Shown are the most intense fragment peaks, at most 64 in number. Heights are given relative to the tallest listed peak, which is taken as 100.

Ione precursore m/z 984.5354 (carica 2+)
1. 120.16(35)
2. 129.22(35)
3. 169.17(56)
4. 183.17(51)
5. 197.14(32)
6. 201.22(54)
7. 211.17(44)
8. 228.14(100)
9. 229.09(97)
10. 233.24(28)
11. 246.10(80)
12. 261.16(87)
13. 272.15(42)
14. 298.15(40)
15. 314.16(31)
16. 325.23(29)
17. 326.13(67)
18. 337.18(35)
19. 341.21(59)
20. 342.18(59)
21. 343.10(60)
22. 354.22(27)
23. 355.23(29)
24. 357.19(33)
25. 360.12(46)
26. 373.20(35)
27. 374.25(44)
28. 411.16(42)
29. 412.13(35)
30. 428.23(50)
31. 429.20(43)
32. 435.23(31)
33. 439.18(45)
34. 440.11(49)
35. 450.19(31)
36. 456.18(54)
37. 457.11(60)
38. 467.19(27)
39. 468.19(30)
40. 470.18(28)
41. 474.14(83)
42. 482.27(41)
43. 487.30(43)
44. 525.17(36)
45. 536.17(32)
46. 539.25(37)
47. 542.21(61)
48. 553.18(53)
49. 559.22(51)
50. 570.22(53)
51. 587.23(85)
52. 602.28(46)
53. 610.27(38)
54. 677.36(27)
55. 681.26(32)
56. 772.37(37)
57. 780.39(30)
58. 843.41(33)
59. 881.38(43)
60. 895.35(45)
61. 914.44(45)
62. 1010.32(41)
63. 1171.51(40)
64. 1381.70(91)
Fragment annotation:
| m/z | ion |
|---|---|
| 261.16 | y2 |
| 374.25 | y3 |
| 487.30 | y4 |
| 602.28 | y5 |
| 772.37 | y7 |
| 843.41 | y8 |
| 914.44 | y9 |
| 1171.51 | y12 |
| 1381.70 | y14 |
| 246.10 | b2 |
| 360.12 | b3 |
| 474.14 | b4 |
| 587.23 | b5 |
| 470.18 | y4-NH3 |
| 343.10 | b3-NH3 |
| 456.18 | b4-H2O |
| 457.11 | b4-NH3 |
| 570.22 | b5-NH3 |
| 780.39 | b7-NH3 |
Sequence: MNNNLPIGSIAAAVDLLNK
Chance of being right: 0.99
Calculated mass: 1967.0510 Da
Precursor mass error: +2.7 ppm
Bonds covered: 12 of 18
Order taken from the database: M1-N2, P6-I7, G8-I10, A13-V14, N18-K19

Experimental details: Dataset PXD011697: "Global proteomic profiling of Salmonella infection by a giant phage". Taxonomy: Salmonella phage SPN3US. Sample conditions: material: cells; medium: M9CA medium with glucose. Proteins were subjected to digestion with trypsin. MS used: Orbitrap Fusion Lumos. Expect fragment mass errors of up to 0.5 m/z.